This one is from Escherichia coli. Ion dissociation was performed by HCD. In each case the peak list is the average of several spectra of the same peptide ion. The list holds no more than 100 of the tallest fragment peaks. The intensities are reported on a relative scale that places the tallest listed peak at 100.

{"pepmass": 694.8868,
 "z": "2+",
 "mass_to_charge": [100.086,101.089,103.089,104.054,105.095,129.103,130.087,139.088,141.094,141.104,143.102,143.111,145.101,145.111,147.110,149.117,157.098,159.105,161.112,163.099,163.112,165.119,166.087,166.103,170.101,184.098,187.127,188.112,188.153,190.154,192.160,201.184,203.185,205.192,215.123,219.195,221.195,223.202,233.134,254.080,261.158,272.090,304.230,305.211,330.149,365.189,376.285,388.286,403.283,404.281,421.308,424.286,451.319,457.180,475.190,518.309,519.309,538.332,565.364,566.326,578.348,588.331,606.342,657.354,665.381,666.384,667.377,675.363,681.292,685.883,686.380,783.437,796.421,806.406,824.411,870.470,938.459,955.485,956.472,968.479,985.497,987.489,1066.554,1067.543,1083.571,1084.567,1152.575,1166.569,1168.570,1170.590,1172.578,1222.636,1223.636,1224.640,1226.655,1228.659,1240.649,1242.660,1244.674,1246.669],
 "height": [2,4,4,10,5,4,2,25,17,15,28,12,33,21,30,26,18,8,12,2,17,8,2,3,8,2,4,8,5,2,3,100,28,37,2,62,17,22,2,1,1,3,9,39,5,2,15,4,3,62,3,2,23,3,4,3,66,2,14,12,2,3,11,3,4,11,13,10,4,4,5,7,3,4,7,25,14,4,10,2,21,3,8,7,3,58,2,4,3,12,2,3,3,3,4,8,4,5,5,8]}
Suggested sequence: (itraq8)-VDSSMNK(itraq8)
Match probability: 99%
PTMs: an iTRAQ 8-plex tag on the N-terminus and an iTRAQ 8-plex tag on K7
Matched intensity: 29%
Protein match: Osmotically-inducible protein Y (osmY, P0AFH8)
Fragment ions: 519.309: b2, 404.281: b1, 305.211: whole tag, 870.470: y5, 451.319: y1, 985.497: y6, 376.285: a1, 565.364: y2, 938.459: b6, 606.342: b3, 675.363: b4-H2O, 104.054: imm M, 783.437: y4, 824.411: b5, 686.380: prec-NH3++, 685.883: prec-H2O++, 806.406: b5-H2O, 588.331: b3-H2O, 796.421: a5, 578.348: a3